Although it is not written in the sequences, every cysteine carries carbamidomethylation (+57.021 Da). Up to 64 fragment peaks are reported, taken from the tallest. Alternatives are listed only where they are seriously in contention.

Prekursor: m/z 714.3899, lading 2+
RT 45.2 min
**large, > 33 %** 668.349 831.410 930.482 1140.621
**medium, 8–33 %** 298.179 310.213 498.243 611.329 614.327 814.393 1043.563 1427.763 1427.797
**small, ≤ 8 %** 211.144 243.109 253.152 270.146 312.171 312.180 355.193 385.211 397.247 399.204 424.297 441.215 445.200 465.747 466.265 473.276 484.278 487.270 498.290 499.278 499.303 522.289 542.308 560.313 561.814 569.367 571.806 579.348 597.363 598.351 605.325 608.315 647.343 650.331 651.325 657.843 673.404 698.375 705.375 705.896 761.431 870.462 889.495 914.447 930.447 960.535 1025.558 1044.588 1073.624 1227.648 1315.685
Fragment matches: 211.144 (internal-PL) | 270.146 (b3-18) | 298.179 (internal-SPL) | 310.213 (internal-PLV) | 312.180 (y2) | 385.211 (b4) | 397.247 (internal-SPLV) | 441.215 (y3) | 465.747 (y8^2+) | 473.276 (internal-PLVY) | 498.243 (y4) | 498.290 (b5) | 522.289 (y9^2+) | 561.814 (y10-18^2+) | 569.367 (a6) | 579.348 (b6-18) | 597.363 (b6) | 605.325 (y11-18^2+) | 611.329 (y5) | 614.327 (y11^2+) | 650.331 (y6-18) | 651.325 (y6-17) | 657.843 (y12^2+) | 668.349 (y6) | 705.375 (precursor-18^2+) | 814.393 (y7-17) | 831.410 (y7) | 930.482 (y8) | 1025.558 (y9-18) | 1043.563 (y9) | 1140.621 (y10) | 1227.648 (y11) | 1427.763 (precursor)
Possible sequences:
- LSSPLVYGLGEHR (99%)
Chemical formula: C64H102N18O19 | Calculated monoisotopic mass: 1426.7569 Da | Error: +5.9 ppm | Share of listed intensity explained: 77% | Cleavages seen: 11 of 12 | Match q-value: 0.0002 | Precursor neutral mass: 1426.765 Da | Order taken from the database: H12-R13

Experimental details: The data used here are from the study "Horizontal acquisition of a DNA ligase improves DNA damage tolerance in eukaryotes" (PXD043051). The specimen is from Adineta vaga. Recorded for this sample: material: whole animal soluble protein extract. Peptides were generated by digestion with trypsin. Spectra from timsTOF Pro.